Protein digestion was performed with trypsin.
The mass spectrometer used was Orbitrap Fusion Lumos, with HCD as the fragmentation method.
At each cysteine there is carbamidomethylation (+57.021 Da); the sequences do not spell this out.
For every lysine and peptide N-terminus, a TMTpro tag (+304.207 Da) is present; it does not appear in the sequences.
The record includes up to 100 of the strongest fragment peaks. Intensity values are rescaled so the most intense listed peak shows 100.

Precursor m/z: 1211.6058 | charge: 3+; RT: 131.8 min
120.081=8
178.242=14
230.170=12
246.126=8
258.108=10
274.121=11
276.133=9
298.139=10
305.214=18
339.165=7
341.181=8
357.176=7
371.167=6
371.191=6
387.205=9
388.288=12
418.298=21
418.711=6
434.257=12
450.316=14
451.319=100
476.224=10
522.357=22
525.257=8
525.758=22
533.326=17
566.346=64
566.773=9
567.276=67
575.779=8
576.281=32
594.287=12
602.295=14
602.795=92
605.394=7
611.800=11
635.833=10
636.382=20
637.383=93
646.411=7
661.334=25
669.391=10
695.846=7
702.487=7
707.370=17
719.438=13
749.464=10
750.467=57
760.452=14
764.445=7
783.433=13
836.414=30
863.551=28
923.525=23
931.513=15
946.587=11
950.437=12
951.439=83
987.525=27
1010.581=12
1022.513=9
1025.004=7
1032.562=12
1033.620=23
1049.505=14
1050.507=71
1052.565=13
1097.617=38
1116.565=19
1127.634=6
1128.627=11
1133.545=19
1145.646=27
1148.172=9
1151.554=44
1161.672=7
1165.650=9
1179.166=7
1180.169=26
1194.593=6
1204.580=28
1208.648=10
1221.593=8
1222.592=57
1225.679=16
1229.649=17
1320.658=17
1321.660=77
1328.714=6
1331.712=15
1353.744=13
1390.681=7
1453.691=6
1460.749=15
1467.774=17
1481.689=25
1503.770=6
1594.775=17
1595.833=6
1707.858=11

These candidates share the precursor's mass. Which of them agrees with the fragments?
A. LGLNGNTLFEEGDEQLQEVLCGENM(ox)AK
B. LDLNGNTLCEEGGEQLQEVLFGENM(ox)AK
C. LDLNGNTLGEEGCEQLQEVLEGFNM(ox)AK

Selected: C, LDLNGNTLGEEGCEQLQEVLEGFNM(ox)AK. Number of matched b and y ions: 5 for A, 14 for B and 18 for C.

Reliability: 99%
Peak assignments: 451.319 = y1, 522.357 = y2, 669.391 = y3, 783.433 = y4, 987.525 = y6, 1116.565 = y7, 1229.649 = y8, 1328.714 = y9, 1151.554 = y17++, 418.298 = b1, 533.326 = b2, 646.411 = b3, 760.452 = b4, 931.513 = b6, 1032.562 = b7, 1145.646 = b8, 1331.712 = b10, 1460.749 = b11, 605.394 = y3-CH4SO, 719.438 = y4-CH4SO, 923.525 = y6-CH4SO, 1052.565 = y7-CH4SO, 1165.650 = y8-CH4SO, 1127.634 = b8-H2O, 1128.627 = b8-NH3, 339.165 = internal QEV-H2O, 357.176 = internal QEV, 371.191 = internal EQL, 120.081 = imm F, 305.214 = whole tag